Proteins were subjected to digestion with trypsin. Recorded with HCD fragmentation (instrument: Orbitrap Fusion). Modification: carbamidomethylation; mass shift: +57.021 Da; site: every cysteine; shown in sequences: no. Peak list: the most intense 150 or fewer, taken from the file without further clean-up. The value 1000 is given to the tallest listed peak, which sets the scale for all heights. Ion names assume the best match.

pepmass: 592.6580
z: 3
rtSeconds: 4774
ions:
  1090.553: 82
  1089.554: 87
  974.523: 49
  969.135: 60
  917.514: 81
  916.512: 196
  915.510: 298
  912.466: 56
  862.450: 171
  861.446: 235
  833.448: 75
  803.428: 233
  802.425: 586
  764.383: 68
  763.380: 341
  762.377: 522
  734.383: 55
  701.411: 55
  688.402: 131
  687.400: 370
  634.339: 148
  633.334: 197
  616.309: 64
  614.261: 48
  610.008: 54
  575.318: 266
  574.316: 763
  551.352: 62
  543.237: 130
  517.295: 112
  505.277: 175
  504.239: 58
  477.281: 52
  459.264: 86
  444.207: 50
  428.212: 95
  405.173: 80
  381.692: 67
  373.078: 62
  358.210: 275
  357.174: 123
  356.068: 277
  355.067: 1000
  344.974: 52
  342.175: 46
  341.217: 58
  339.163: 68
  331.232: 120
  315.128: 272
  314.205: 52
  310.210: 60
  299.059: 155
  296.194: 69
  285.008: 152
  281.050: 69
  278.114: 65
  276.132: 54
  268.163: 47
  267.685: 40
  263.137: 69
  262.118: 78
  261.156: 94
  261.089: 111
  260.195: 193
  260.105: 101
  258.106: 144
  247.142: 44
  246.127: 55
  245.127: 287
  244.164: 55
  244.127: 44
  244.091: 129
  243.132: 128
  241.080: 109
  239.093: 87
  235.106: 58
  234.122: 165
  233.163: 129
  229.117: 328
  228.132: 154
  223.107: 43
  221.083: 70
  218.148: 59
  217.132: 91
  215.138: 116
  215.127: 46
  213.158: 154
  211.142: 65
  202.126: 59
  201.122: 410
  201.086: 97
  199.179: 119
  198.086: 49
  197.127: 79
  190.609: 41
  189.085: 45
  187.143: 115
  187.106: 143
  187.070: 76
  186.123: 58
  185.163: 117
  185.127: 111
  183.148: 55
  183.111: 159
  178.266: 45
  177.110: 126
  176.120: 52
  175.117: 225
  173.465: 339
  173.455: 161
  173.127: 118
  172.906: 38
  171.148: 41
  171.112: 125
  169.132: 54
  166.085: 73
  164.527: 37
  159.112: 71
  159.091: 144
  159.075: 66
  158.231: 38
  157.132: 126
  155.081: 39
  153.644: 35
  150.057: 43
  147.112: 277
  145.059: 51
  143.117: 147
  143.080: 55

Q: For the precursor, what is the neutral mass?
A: A neutral mass of 1774.952 Da follows from (m/z − 1.00728) × 3.

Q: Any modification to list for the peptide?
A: No reportable modification.

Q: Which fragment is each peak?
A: 147.112 y1 +K, 260.195 y2 +I, 331.232 y3 +A, 517.295 y5 +GE, 574.316 y6 +G, 687.400 y7 +L, 802.425 y8 +D, 915.510 y9 +I, 245.127 b2 +PF, 358.210 b3 +I, 505.277 b4 +F, 633.334 b5 +Q, 762.377 b6 +E, 861.446 b7 +V, 974.523 b8 +I, 1089.554 b9 +D, 314.205 y3-NH3, 616.309 b5-NH3, 217.132 a2, 477.281 a4, 734.383 a6, 833.448 a7, 228.132 LGG internal, 244.091 GGE internal, 258.106 GEA internal, 315.128 GGEA internal, 339.163 QEV-H2O internal, 357.174 QEV internal, 405.173 FQE internal, 504.239 FQEV internal, 246.127 b2 isotope, 575.318 y6 isotope, 634.339 b5 isotope, 688.402 y7 isotope, 763.380 b6 isotope, 764.383 b6 2nd isotope, 803.428 y8 isotope, 862.450 b7 isotope, 916.512 y9 isotope, 917.514 y9 2nd isotope, 1090.553 b9 isotope

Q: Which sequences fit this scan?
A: PFIFQEVIDLGGEAIK, 99%

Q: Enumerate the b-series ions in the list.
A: b2, b3, b4, b5, b6, b7, b8 and b9.

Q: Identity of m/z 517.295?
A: m/z 517.295 is labelled y5, which refers to the last 5 residues (GEAIK), charge 1+.

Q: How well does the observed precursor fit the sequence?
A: With a calculated m/z of 592.6575, the error comes to +0.9 ppm.

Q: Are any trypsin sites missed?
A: Missed sites: 0.